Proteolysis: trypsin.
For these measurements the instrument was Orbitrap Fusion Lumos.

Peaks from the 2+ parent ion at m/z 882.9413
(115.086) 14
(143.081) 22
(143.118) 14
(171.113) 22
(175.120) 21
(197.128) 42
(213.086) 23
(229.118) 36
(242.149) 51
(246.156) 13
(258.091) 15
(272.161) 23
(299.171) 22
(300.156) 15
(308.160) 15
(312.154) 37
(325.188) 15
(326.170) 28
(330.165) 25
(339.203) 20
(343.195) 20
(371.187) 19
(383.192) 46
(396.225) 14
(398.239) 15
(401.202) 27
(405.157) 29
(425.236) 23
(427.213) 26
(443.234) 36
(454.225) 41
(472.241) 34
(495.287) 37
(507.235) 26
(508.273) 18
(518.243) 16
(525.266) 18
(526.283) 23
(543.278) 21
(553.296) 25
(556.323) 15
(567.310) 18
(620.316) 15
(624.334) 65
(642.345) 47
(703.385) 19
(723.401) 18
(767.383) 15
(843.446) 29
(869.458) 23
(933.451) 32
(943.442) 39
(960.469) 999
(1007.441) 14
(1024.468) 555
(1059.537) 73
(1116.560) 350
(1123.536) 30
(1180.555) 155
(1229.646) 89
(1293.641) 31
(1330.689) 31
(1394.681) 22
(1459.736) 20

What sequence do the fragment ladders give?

Precursor m/z 882.9413, charge 2+, neutral mass 1763.868 Da.

With water plus a proton (19.018) as the starting point, the y ladder from the C-terminus reads:
y1 175.120: +156.102 = R
y2 246.156: +71.036 = A
y? 507.235: +261.079 = a gap (could be C(+57.02) + T, or M(+15.99) + N, in either order)
y? 620.316: +113.081 = L/I
y? 767.383: +147.067 = F
y? 1024.468: +257.085 = a gap (could be C(+57.02) + P, or E + Q, in either order)
y? 1123.536: +99.068 = V
y? 1180.555: +57.019 = G
y? 1293.641: +113.086 = L/I
y? 1394.681: +101.040 = T
Intact peptide (MH+) less the final y ion: 370.19 = a gap, left open

b fragments, read from the N-terminus, starting with one proton (1.007):
b2 143.081: +142.074 = perhaps A + A
b3 242.149: +99.068 = V
b4 371.187: +129.038 = E
b5 472.241: +101.054 = T
b7 642.345: +170.104 = a gap (could be A + V, or G + L/I, in either order)

Reading, N- to C-terminus: [142.074 Da]VETLGV[257.085 Da]FL[261.079 Da]AR (unresolved stretches are given as masses). Each L may be isoleucine.

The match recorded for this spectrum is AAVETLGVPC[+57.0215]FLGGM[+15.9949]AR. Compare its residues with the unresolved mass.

AA weighs 142.074, for the gap of 142.074.
PC[+57.0215] weighs 257.083, for the gap of 257.085.
GGM[+15.9949] weighs 261.078, for the gap of 261.079.
The peptide's calculated mass is 1763.870 Da.

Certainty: 0.99
Fragment matches:
y1: 175.120
y2: 246.156
y5: 507.235
y6: 620.316
y7: 767.383
y9: 1024.468
y10: 1123.536
y11: 1180.555
y12: 1293.641
y13: 1394.681
b2: 143.081
b3: 242.149
b4: 371.187
b5: 472.241
b7: 642.345
y5-CH4SO: 443.234
y6-CH4SO: 556.323
y7-CH4SO: 703.385
y9-CH4SO: 960.469
y9-NH3: 1007.441
y10-CH4SO: 1059.537
y11-CH4SO: 1116.560
y12-CH4SO: 1229.646
y13-CH4SO: 1330.689
y14-CH4SO: 1459.736
b5-H2O: 454.225
b6-H2O: 567.310
b7-H2O: 624.334
b8-H2O: 723.401
a2: 115.086
a4: 343.195
internal TLG: 272.161
internal AVE: 300.156
internal VET-H2O: 312.154
internal VET: 330.165
internal AVET: 401.202
internal PC[+57.0215]F: 405.157
internal PC[+57.0215]FL: 518.243